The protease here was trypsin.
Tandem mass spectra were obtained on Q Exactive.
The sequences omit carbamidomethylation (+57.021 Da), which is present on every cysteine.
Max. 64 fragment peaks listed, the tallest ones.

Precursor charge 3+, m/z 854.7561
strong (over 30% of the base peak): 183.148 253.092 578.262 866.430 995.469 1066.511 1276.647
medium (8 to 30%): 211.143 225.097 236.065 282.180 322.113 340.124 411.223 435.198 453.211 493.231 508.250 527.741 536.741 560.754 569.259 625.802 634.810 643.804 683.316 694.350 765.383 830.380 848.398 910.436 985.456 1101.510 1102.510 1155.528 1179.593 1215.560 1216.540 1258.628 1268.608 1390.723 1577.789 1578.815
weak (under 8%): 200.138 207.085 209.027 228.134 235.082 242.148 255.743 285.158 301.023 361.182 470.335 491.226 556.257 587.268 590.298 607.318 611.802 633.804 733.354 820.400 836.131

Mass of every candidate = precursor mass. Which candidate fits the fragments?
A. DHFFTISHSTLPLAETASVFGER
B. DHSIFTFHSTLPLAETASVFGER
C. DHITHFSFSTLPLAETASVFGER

B, sequence DHSIFTFHSTLPLAETASVFGER.

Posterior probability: 99%
Ion assignments: 183.148: internal LP-CO, 211.143: internal LP, 225.097: a2, 235.082: b2-H2O, 253.092: b2, 282.180: internal PLA, 322.113: b3-H2O, 340.124: b3, 361.182: y3, 411.223: internal PLAE, 435.198: b4-H2O, 453.211: b4, 491.226: y4-NH3, 493.231: b8++, 508.250: y4, 527.741: b9-H2O++, 536.741: b9++, 578.262: b10-H2O++, 587.268: b10++, 590.298: y11++, 607.318: y5, 634.810: b11-H2O++, 643.804: b11++, 683.316: b6-H2O, 694.350: y6, 765.383: y7, 820.400: a7, 830.380: b7-H2O, 848.398: b7, 866.430: y8, 985.456: b8, 995.469: y9, 1066.511: y10, 1155.528: b10-H2O, 1179.593: y11, 1258.628: y12-H2O, 1268.608: b11-H2O, 1276.647: y12, 1577.789: y15